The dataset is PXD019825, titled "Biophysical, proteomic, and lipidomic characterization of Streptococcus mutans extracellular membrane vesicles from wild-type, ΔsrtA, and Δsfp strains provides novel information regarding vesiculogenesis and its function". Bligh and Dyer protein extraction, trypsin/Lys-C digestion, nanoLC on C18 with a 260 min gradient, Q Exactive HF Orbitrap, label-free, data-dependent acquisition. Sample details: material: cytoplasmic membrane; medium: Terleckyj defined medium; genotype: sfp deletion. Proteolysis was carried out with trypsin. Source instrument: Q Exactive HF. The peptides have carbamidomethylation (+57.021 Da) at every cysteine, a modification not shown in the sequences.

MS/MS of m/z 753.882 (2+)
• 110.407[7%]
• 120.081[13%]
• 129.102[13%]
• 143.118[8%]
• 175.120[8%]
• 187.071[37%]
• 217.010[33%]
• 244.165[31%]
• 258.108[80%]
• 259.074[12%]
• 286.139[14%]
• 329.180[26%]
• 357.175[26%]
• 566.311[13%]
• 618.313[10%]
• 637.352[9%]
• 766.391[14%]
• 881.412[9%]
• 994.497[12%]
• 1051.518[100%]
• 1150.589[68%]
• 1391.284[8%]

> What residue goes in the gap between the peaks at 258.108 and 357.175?
The gap is 99.067, which matches valine (V), residue mass 99.068.

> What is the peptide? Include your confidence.
ADAVVGLDEAFMLR (secure, 99%)

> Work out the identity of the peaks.
y9 = 1051.518; b3 = 258.108; y10 = 1150.589; b2 = 187.071; a4 = 329.180; b4 = 357.175; DAV internal = 286.139; y6 = 766.391; F immonium = 120.081; y4 = 566.311; y8 = 994.497; y7 = 881.412; y5 = 637.352; y1 = 175.120

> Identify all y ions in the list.
y1, y4, y5, y6, y7, y8, y9 and y10.